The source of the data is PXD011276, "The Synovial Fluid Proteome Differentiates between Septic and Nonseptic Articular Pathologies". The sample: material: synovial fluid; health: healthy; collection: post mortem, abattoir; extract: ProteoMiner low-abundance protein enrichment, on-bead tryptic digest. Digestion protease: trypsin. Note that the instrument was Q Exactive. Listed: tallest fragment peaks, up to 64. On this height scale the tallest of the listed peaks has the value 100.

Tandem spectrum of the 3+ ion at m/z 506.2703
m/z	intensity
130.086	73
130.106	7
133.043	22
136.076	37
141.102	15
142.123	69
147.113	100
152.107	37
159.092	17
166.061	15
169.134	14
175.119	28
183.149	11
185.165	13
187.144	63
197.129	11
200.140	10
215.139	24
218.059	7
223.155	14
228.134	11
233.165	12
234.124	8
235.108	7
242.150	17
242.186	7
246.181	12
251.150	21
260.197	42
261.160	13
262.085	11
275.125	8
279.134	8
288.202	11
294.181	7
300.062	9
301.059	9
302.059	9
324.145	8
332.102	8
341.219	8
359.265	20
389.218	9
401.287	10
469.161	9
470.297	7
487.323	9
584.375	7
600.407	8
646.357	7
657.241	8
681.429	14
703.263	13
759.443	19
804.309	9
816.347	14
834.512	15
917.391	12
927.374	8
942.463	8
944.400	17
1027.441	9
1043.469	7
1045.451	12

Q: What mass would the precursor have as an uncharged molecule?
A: Taking the proton mass 1.00728 off the m/z and then multiplying by 3 gives 1515.789 Da.

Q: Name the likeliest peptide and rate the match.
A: LTC(cam)GNHSFIQVIK (prob. 0.99)

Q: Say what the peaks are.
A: 147.113 y(1), 260.197 y(2), 359.265 y(3), 487.323 y(4), 600.407 y(5), 834.512 y(7), 215.139 b(2), 917.391 b(8), 130.086 y(1)-17, 242.186 y(2)-18, 470.297 y(4)-17, 197.129 b(2)-18, 187.144 a(2), 332.102 internal-C(cam)GN, 341.219 internal-IQV, 389.218 internal-FIQ, 469.161 internal-C(cam)GNH, 133.043 C(cam) immonium

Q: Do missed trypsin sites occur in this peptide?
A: No site was missed.